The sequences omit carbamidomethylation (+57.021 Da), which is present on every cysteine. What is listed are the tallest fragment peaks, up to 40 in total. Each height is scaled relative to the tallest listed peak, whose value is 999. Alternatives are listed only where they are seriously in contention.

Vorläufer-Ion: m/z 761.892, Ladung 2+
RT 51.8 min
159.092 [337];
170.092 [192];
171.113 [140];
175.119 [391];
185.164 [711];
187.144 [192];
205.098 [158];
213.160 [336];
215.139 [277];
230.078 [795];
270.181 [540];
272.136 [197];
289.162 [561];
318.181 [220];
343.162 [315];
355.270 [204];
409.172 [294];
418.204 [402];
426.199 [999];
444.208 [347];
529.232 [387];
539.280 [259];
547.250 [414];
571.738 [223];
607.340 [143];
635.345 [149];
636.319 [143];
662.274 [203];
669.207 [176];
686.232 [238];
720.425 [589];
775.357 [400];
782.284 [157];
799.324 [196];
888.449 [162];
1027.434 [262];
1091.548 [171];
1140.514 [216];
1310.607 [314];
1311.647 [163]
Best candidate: LVGILDILDEENR + an aluminium ion in place of three protons (+23.958 Da) (site open)
Probability: 90%
Peak labels:
175.119: y1+
289.162: y2+
418.204: y3+
547.250: y4+
662.274: y5+
775.357: y6+
888.449: y7+
1027.434: y8+
1140.514: y9+
1310.607: y11+
213.160: b2+
270.181: b3+
635.345: b6+
272.136: y2-NH3+
529.232: y4-H2O+
185.164: a2+
607.340: a6+
171.113: int(GI)

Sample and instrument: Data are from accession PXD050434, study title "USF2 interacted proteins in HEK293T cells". Source species: Homo sapiens. Recorded for this sample: strain: HEK293T; material: cells; genotype: overexpression of GFP-USF2; treatment: GFP-Trap pull-down (bait GFP-USF2); extract: GFP-Trap eluate. Proteolysis was carried out with trypsin. MS2 spectra: HCD, acquired on Orbitrap Exploris 240.